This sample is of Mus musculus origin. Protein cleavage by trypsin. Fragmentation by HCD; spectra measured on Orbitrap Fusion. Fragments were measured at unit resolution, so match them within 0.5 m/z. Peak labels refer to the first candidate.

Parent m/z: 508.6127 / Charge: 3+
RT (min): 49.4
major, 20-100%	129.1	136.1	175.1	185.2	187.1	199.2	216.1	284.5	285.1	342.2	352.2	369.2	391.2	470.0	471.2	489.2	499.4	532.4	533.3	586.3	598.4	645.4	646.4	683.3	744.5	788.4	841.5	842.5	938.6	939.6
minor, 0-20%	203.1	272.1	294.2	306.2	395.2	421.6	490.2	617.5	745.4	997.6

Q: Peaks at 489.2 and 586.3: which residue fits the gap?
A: The interval measures 97.1 and matches proline (P), residue mass 97.1.

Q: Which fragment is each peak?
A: y1 +R (175.1) | y2 +P (272.1) | y3 +P (369.2) | y3^2+ (185.2) | y4 +Y (532.4) | y5 +L (645.4) | y6 +V (744.5) | y7 +P (841.5) | y7^2+ (421.6) | y8 +P (938.6) | y8^2+ (470.0) | b2 +SQ (216.1) | b5 +SVS (489.2) | b6 +P (586.3) | b7 +P (683.3) | b7^2+ (342.2) | y3-NH3 (352.2) | b3-H2O (285.1) | immonium Y (136.1) | y4 isotope (533.3) | y5 isotope (646.4) | y6 isotope (745.4) | y7 isotope (842.5) | y8 isotope (939.6)

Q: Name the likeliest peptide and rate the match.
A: SQSVSPPPVLYPPR
Conf.: secure, 99%

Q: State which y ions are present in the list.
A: y1, y2, y3, y4, y5, y6, y7 and y8.

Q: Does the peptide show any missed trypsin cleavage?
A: No.

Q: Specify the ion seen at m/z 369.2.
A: m/z 369.2 corresponds to y3, i.e. the last 3 residues (PPR), charge 1+.

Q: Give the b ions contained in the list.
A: b2, b5, b6 and b7.